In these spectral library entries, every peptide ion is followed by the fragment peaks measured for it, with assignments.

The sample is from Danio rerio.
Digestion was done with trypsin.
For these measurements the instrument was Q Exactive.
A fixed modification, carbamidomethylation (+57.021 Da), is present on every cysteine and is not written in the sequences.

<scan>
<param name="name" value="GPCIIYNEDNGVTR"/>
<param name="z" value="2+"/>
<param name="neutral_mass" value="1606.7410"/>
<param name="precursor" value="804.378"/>
<mass>120.081 127.087 129.103 133.043 136.076 143.118 145.098 147.113 155.082 171.113 175.120 183.150 185.165 223.075 224.103 228.135 244.166 253.094 268.166 309.193 311.172 315.113 337.188 341.220 400.204 408.227 419.196 428.197 478.267 503.252 506.241 513.287 530.771 546.305 593.297 603.281 632.377 639.821 661.331 666.838 668.332 721.313 739.513 740.486 741.456 744.356 760.367 778.337 790.370 801.376 863.358 904.413 914.425 934.409 991.510 1005.441 1011.478 1050.483 1067.478 1163.553 1180.560 1278.631 1293.645 1453.670</mass>
<RelativeIntensity>91 215 169 237 112 140 80 152 242 94 223 211 102 213 123 89 123 82 78 140 97 704 193 150 133 116 223 227 245 113 130 133 194 288 159 140 155 160 150 234 102 192 163 168 88 92 89 96 118 129 134 370 216 175 84 126 673 145 1000 78 755 96 234 77</RelativeIntensity>
<ann>"" "a2" "" "immonium C(cam)" "immonium Y" "" "" "" "b2" "" "y1" "" "" "" "" "" "" "" "" "" "" "b3" "" "" "a4" "" "" "b4" "" "" "" "" "" "y5" "" "" "" "" "y6" "" "" "" "" "" "" "" "" "" "y7" "" "" "y8" "" "" "" "" "" "" "y9" "" "y10" "" "y11" "y12"</ann>
</scan>
Chance of being right: 0.99